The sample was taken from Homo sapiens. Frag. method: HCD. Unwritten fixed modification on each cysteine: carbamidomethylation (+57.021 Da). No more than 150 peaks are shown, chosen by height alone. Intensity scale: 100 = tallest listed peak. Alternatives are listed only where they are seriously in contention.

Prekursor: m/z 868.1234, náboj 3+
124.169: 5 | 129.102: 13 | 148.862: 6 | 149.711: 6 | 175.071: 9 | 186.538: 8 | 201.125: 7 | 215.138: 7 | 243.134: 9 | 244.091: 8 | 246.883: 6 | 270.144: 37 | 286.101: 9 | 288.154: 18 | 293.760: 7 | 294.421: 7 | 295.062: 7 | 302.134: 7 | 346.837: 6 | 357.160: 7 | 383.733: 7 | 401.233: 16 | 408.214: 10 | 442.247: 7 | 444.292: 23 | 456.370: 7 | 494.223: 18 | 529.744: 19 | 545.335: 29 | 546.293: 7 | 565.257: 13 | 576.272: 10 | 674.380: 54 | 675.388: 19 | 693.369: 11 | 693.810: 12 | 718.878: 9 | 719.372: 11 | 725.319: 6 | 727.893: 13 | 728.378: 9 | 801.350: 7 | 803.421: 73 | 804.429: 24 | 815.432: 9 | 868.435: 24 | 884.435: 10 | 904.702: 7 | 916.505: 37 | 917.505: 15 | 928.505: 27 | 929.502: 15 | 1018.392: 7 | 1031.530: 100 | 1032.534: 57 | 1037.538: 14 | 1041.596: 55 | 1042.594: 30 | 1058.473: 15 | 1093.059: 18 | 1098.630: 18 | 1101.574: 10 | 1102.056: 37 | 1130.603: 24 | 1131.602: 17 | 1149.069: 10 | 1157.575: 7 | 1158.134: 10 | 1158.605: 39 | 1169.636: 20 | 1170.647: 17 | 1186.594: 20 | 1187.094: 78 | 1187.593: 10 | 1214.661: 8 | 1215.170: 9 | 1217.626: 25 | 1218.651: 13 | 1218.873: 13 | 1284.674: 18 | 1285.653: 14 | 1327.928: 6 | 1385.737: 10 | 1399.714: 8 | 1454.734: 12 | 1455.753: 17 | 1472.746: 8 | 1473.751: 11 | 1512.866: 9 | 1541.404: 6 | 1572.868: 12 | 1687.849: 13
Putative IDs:
  SSILEERILGADTSVDLEETGRVL [0.99]
Mods: none
Calculated mass: 2601.3497 Da
Precursor mass error: -0.5 ppm
Explained intensity: 62%
Residues the ladder does not order: E5-R7, G21-R22, V23-L24
Explained peaks: 175.071 [b2]; 215.138 [LE-CO internal]; 243.134 [LE internal]; 244.091 [GAD internal]; 270.144 [b3-H2O]; 288.154 [b3]; 302.134 [SVD internal]; 401.233 [b4]; 408.214 [b7²⁺]; 444.292 [y4]; 545.335 [y5]; 674.380 [y6]; 675.388 [y6 iso1]; 693.369 [b13²⁺]; 728.378 [b14-NH3²⁺]; 803.421 [y7]; 804.429 [y7 iso1]; 815.432 [b7]; 916.505 [y8]; 917.505 [y8 iso1]; 928.505 [b8]; 929.502 [b8 iso1]; 1031.530 [y9]; 1032.534 [y9 iso1]; 1041.596 [b9]; 1042.594 [b9 iso1]; 1093.059 [y20-NH3²⁺]; 1098.630 [b10]; 1101.574 [y20²⁺]; 1130.603 [y10]; 1131.602 [y10 iso1]; 1169.636 [b11]; 1170.647 [b11 iso1]; 1186.594 [b22²⁺]; 1214.661 [y22²⁺]; 1215.170 [y22²⁺ iso1]; 1217.626 [y11]; 1284.674 [b12]; 1385.737 [b13]; 1454.734 [b14-H2O]; 1455.753 [b14-NH3]; 1472.746 [b14]; 1473.751 [b14 iso1]